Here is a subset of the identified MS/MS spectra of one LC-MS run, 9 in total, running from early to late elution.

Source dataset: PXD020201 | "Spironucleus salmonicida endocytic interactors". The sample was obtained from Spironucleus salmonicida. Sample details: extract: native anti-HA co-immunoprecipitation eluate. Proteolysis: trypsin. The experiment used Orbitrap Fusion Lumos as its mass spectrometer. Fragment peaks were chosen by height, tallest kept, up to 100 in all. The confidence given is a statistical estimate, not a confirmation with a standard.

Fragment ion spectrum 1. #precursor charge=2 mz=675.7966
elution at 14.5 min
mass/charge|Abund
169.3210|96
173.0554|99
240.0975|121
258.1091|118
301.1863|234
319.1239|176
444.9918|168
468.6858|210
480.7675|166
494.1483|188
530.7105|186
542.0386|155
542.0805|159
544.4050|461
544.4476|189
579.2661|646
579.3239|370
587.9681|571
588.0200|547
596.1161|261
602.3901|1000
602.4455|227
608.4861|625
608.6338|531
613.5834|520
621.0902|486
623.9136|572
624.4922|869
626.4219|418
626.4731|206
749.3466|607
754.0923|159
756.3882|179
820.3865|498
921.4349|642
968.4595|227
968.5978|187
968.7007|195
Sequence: GDEQTASVM(ox)DGPK
Confidence: 90%
Could also be: none
Ions assigned:
173.0554: b(2)
301.1863: y(3)
749.3466: y(7)
756.3882: y(8)-CH4SO
820.3865: y(8)
921.4349: y(9)

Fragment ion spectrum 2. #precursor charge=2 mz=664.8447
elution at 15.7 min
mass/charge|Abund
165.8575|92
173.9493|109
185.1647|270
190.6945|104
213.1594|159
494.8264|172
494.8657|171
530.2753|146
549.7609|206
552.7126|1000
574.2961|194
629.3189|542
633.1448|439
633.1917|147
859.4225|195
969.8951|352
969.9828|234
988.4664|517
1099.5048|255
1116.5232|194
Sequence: LVQENNDLQQK
Confidence: 90%
Could also be: none
Ions assigned:
185.1647: a(2)
213.1594: b(2)
549.7609: y(9)-H2O++
859.4225: y(7)
988.4664: y(8)
1099.5048: y(9)-NH3
1116.5232: y(9)

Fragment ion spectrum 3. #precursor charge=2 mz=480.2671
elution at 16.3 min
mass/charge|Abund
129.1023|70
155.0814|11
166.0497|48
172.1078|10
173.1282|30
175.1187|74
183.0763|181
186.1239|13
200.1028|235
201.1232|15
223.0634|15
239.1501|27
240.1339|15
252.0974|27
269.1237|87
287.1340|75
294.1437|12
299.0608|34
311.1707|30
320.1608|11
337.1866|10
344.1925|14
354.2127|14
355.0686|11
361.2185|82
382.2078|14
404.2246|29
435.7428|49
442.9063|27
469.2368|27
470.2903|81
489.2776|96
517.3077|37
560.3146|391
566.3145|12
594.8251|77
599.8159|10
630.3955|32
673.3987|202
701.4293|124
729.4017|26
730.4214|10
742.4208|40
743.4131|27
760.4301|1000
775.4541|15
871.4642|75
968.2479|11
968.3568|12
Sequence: AQSIAQSVR
Confidence: 99%
Could also be: none
Ions assigned:
172.1078: a(2)
173.1282: int SI-CO
175.1187: y(1)
183.0763: b(2)-NH3
200.1028: b(2)
201.1232: int SI
269.1237: b(3)-H2O
287.1340: b(3)
344.1925: y(3)-NH3
361.2185: y(3)
382.2078: b(4)-H2O
435.7428: y(8)-H2O++
489.2776: y(4)
560.3146: y(5)
673.3987: y(6)
742.4208: y(7)-H2O
760.4301: y(7)
871.4642: y(8)-NH3
Probably co-isolated: QKALLQTR [z=2] - y(3) 404.2246, y(4) 517.3077, y(5) 630.3955, y(6) 701.4293

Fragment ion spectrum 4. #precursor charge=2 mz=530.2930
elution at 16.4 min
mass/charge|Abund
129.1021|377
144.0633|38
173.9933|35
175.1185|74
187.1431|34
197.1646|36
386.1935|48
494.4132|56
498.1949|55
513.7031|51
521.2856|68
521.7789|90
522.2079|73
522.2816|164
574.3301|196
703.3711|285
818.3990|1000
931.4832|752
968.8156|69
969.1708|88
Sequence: KLDETNALR
Confidence: 99%
Could also be: none
Ions assigned:
175.1185: y(1)
521.2856: parent-H2O++
521.7789: parent-NH3++
574.3301: y(5)
703.3711: y(6)
818.3990: y(7)
931.4832: y(8)

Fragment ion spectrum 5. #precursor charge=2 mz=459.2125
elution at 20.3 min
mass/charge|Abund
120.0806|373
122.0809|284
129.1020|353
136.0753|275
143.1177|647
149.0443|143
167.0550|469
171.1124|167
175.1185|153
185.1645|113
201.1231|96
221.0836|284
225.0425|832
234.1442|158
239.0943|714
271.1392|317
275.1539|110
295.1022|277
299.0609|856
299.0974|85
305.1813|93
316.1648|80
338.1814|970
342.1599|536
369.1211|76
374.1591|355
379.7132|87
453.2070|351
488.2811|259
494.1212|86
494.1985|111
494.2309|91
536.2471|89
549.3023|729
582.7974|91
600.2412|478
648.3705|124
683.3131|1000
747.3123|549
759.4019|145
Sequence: AVFM(ox)DYR
Confidence: 99%
Could also be: none
Ions assigned:
120.0806: imm. F
136.0753: imm. Y
143.1177: a(2)
171.1124: b(2)
175.1185: y(1)
338.1814: y(2)
342.1599: y(5)-CH4SO++
374.1591: y(5)++
453.2070: y(3)
536.2471: y(4)-CH4SO
600.2412: y(4)
683.3131: y(5)-CH4SO
747.3123: y(5)

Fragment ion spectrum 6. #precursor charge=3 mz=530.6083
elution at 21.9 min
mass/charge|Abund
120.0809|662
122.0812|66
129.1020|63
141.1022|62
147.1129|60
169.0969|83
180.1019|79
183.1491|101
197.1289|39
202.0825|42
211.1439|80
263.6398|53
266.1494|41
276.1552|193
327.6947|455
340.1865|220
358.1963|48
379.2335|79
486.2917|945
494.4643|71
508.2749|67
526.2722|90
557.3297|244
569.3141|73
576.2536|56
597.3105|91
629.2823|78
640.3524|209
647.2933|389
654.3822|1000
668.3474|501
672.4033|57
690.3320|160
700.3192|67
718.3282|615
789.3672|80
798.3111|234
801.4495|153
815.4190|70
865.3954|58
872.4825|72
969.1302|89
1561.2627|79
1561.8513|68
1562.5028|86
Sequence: NLFIDDEEKLPEK
Confidence: 90%
Could also be: none
Ions assigned:
120.0809: imm. F
129.1020: y(1)-H2O
147.1129: y(1)
276.1552: y(2)
340.1865: int LPE
486.2917: y(4)

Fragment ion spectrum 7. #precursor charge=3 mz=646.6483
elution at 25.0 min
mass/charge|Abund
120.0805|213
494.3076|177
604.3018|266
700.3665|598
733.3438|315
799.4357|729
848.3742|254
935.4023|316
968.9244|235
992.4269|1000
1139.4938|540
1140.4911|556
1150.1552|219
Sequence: M(ox)KDPVLVFGSDEDSQVR
Confidence: 90%
Could also be: none
Ions assigned:
120.0805: imm. F
604.3018: y(5)
700.3665: b(6)
733.3438: y(6)
799.4357: b(7)
848.3742: y(7)
935.4023: y(8)
992.4269: y(9)
1139.4938: y(10)
1140.4911: y(10) M+1

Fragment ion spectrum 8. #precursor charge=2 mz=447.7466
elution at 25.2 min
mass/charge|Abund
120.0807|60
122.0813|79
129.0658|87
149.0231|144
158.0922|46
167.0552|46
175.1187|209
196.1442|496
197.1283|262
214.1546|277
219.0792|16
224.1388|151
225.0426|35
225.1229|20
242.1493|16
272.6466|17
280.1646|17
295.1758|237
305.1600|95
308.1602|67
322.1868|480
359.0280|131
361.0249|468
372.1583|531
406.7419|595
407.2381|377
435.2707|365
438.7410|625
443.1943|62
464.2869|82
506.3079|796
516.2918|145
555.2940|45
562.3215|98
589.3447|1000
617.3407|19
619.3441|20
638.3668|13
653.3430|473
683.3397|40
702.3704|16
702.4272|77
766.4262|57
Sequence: QIM(ox)ALFR
Confidence: 99%
Could also be: none
Ions assigned:
120.0807: imm. F
158.0922: y(1)-NH3
175.1187: y(1)
214.1546: a(2)
219.0792: int M(ox)A
224.1388: b(2)-H2O
225.1229: b(2)-NH3
242.1493: b(2)
305.1600: y(2)-NH3
322.1868: y(2)
372.1583: b(3)-NH3
435.2707: y(3)
438.7410: parent-H2O++
443.1943: b(4)-NH3
506.3079: y(4)
555.2940: b(5)-H2O
589.3447: y(5)-CH4SO
653.3430: y(5)
702.4272: y(6)-CH4SO
766.4262: y(6)

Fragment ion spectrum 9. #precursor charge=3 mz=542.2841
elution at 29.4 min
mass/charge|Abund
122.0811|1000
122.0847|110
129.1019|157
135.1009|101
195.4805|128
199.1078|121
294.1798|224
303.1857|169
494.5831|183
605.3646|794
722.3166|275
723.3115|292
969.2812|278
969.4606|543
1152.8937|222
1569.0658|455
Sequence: KEWYDVQAPTLFK
Confidence: 90%
Could also be: none
Ions assigned:
129.1019: y(1)-H2O
294.1798: y(2)
303.1857: y(5)++
605.3646: y(5)
722.3166: b(5)